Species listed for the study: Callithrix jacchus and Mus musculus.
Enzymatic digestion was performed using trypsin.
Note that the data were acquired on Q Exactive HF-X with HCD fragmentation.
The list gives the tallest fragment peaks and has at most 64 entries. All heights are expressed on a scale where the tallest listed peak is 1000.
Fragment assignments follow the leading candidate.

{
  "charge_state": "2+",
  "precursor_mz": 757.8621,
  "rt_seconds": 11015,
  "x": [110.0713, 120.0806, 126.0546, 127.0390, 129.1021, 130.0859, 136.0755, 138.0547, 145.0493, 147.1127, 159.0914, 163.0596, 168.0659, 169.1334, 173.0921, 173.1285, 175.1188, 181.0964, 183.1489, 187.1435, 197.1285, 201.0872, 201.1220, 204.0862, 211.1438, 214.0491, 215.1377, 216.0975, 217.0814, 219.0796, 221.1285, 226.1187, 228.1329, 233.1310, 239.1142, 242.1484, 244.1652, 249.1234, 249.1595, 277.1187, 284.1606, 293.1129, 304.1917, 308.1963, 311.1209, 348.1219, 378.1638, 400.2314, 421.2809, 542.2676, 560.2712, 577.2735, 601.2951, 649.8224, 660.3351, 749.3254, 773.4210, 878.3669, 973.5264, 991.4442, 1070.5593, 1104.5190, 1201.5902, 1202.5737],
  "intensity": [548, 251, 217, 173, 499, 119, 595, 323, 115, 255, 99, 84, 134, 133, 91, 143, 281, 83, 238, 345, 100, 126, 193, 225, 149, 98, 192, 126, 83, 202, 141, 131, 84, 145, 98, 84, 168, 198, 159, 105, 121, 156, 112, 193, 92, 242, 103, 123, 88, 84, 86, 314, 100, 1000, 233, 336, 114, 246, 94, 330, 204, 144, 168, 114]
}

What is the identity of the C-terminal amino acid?
Arginine, i.e. R.

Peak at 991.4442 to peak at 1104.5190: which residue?
Observed difference: 113.0748. Matching residue: leucine or isoleucine (L/I). Residue mass: 113.0841.

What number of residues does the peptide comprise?
Residue count: 14.

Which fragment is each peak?
175.1188  y1
217.0814  b2
308.1963  internal PPI
421.2809  internal PPII
577.2735  y5
601.2951  y11^2+
649.8224  y12^2+
749.3254  y7
878.3669  y8
991.4442  y9
1104.5190  y10
1201.5902  y11

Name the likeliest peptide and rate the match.
#1 TDPPIIEGN(+0.98)MEAAR, probability 98%

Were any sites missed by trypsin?
Missed sites: 0.

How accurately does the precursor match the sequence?
Theoretical m/z = 757.8614, thus error = +0.9 ppm.